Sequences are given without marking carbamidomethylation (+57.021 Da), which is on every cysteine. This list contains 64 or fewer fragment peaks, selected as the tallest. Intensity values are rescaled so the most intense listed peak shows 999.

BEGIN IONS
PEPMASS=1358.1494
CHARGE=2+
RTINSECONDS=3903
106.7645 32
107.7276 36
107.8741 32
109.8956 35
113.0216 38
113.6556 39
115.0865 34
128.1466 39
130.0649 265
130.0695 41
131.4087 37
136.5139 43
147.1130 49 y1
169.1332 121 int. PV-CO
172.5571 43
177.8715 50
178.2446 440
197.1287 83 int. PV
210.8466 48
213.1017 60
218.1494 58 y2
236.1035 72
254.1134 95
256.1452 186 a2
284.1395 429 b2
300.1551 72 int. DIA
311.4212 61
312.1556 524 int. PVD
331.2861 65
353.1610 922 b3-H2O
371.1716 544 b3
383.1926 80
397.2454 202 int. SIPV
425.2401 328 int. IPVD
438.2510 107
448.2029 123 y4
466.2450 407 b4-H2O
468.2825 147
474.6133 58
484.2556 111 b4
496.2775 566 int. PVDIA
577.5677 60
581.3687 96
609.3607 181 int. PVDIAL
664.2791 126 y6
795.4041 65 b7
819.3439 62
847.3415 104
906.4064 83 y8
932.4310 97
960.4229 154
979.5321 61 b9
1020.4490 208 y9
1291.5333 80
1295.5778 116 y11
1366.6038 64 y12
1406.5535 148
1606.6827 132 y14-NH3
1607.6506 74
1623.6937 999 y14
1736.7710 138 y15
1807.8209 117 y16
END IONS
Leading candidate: (+26)-AWSIPVDIALPCAFQNELSEDDAK
Reliability: 85%
Modifications: an acetaldehyde adduct on the N-terminus
Monoisotopic mass: 2714.2898 Da
Precursor mass error: -2.0 ppm
Backbone bonds with an ion: 15 of 23
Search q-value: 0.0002
Residues whose order the peaks leave open: A1-W2, P5-D7, P11-C12, F14-Q15, E17-L18, S19-E20

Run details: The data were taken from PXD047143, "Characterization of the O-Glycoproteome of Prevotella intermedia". Species sampled: Prevotella intermedia ATCC 25611 = DSM 20706. Recorded for this sample: strain: ATCC 25611. The enzyme used for digestion was trypsin. Acquired on Orbitrap Fusion Lumos.